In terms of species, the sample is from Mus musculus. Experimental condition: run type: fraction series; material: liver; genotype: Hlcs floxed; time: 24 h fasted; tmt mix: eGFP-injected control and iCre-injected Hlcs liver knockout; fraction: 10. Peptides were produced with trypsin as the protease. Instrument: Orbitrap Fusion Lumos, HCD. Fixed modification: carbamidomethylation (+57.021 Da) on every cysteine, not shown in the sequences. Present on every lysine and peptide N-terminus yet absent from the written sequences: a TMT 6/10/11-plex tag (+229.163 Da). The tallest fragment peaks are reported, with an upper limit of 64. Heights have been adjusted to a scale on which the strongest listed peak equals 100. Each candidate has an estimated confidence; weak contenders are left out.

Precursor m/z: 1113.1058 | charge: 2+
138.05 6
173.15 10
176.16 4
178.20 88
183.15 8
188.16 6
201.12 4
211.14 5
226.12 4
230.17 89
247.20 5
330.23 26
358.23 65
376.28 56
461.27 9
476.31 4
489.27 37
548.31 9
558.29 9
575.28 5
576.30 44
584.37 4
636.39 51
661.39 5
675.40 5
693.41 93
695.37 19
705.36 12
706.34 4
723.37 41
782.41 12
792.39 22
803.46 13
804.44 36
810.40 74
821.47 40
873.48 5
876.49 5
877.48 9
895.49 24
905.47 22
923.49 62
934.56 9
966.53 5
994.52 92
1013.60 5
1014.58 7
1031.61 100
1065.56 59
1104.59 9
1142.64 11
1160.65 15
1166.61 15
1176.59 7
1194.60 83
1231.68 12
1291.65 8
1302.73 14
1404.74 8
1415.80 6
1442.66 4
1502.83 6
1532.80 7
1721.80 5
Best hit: QMSFSLAAEPIQGPYK
ID confidence: very high, 99%
Modified residues: only the fixed ones
Molecular formula: C96[13C]8H163N21[15N]2O28S
Monoisotopic mass: 2224.1968 Da
Matched intensity: 88%
Bond coverage: 14 of 15
Measured neutral mass: 2224.197 Da
Residues the ladder does not order: P14-Y15
Labelled peaks: 376.28 is y1 | 636.39 is y3 | 693.41 is y4 | 821.47 is y5 | 934.56 is y6 | 1031.61 is y7 | 1160.65 is y8 | 1231.68 is y9 | 1302.73 is y10 | 1415.80 is y11 | 1502.83 is y12 | 358.23 is b1 | 489.27 is b2 | 576.30 is b3 | 723.37 is b4 | 810.40 is b5 | 923.49 is b6 | 994.52 is b7 | 1065.56 is b8 | 1194.60 is b9 | 1291.65 is b10 | 1404.74 is b11 | 1532.80 is b12 | 675.40 is y4-18 | 804.44 is y5-17 | 1014.58 is y7-17 | 1142.64 is y8-18 | 558.29 is b3-18 | 705.36 is b4-18 | 706.34 is b4-17 | 792.39 is b5-18 | 905.47 is b6-18 | 1176.59 is b9-18 | 330.23 is a1 | 461.27 is a2 | 548.31 is a3 | 695.37 is a4 | 782.41 is a5 | 895.49 is a6 | 966.53 is a7 | 1166.61 is a9 | 1104.59 is parent-17^2 | 183.15 is int(PI-28) | 201.12 is int(SL) | 211.14 is int(PI) | 230.17 is tag ion